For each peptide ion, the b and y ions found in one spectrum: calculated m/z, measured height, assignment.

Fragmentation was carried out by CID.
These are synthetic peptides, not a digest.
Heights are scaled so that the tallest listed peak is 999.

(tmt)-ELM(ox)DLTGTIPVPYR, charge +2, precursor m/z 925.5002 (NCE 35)
359.21(166) b1+
435.24(166) y3+
631.36(500) y5+
734.36(500) b4+
902.51(333) y8+
1003.56(166) y9+
1116.64(999) y10+
1219.64(166) b9+

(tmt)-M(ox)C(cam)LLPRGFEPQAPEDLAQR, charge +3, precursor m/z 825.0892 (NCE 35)
487.30(833) y4+
675.35(500) b9++
993.98(999) b15++
1049.03(166) y18++
1124.57(500) y10+

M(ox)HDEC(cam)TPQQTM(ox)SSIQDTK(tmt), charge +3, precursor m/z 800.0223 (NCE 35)
345.10(20) b5++
360.71(30) y4++
376.28(120) y1+
400.13(20) b3+
417.25(40) y5++
444.15(10) b7++
460.77(20) y6++
477.32(340) y2+
529.17(40) b4+
572.21(40) b9++
577.80(30) y8++
592.35(509) y3+
622.74(120) b10++
628.32(180) y9++
689.20(130) b5+
692.35(70) y10++
696.25(170) b11++
720.41(999) y4+
739.77(130) b12++
756.38(180) y11++
783.29(200) b13++
790.25(220) b6+
804.91(20) y12++
833.49(250) y5+
839.83(150) b14++
855.43(170) y13++
887.30(20) b7+
903.86(370) b15++
920.53(210) y6+
935.45(30) y14++
961.37(190) b16++
999.97(20) y15++
1007.56(260) y7+
1011.90(160) b17++
1015.36(130) b8+
1057.48(10) y16++
1143.42(150) b9+
1154.59(70) y8+
1244.47(50) b10+
1255.64(40) y9+
1391.50(20) b11+
1478.53(10) b12+
1678.65(10) b14+

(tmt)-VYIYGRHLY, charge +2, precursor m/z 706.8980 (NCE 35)
295.17(20) y2+
329.24(200) b1+
404.71(20) y6++
432.22(80) y3+
461.25(10) y7++
491.29(230) b6++
492.30(190) b2+
542.78(40) y8++
559.82(320) b7++
588.33(30) y4+
605.39(210) b3+
616.36(999) b8++
645.35(110) y5+
768.45(110) b4+
808.41(220) y6+
825.47(70) b5+
921.49(160) y7+
981.57(200) b6+
1084.56(509) y8+
1118.63(30) b7+
1231.71(10) b8+

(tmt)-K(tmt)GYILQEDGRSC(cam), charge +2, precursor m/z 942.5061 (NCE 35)
422.18(11) y3+
479.20(736) y4+
581.37(42) b6++
587.43(210) b1+
594.23(137) y5+
620.78(11) y10++
644.45(42) b2+
645.89(74) b7++
703.41(252) b8++
723.27(53) y6+
731.92(42) b9++
807.51(189) b3+
809.97(379) b10++
851.33(74) y7+
853.49(252) b11++
920.60(252) b4+
964.42(116) y8+
1033.68(137) b5+
1077.50(74) y9+
1161.74(116) b6+
1240.56(42) y10+
1290.78(189) b7+
1297.58(263) y11+
1405.81(999) b8+
1462.83(53) b9+

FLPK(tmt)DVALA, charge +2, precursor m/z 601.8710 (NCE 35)
203.14(40) y2+
261.16(30) b2+
274.18(20) y3+
415.75(20) b5++
465.29(60) b6++
471.79(999) y7++
488.27(40) y5+
500.81(370) b7++
528.34(30) y8++
557.35(759) b8++
715.47(30) b4+
830.50(40) b5+
929.57(110) b6+
942.58(150) y7+
1000.60(110) b7+

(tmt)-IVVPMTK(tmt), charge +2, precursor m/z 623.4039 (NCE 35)
343.25(260) b1+
376.28(50) y1+
442.32(450) b2+
477.32(70) y2+
541.39(569) b3+
608.36(30) y3+
705.42(999) y4+
769.48(20) b5+
804.49(250) y5+
870.53(20) b6+
903.55(270) y6+

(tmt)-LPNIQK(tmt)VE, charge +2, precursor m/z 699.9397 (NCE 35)
343.25(390) b1+
440.31(10) b2+
528.82(90) y7++
554.35(40) b3+
576.88(230) b6++
604.39(90) y3+
626.41(410) b7++
667.43(70) b4+
732.45(80) y4+
795.49(50) b5+
845.53(50) y5+
959.57(30) y6+
1056.63(999) y7+

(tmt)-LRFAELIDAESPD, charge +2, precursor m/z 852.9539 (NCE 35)
318.13(35) y3+
343.25(23) b1+
447.17(12) y4+
480.30(58) b6++
499.36(23) b2+
518.21(12) y5+
536.84(93) b7++
594.35(685) b8++
629.87(221) b9++
633.24(35) y6+
646.42(35) b3+
681.83(116) y12++
694.39(383) b10++
717.46(58) b4+
737.91(779) b11++
746.32(58) y7+
786.44(999) b12++
959.59(70) b6+
988.45(23) y9+
1059.48(23) y10+
1072.67(116) b7+
1187.70(105) b8+
1206.55(12) y11+
1258.74(35) b9+
1362.65(35) y12+
1387.78(116) b10+
1474.81(174) b11+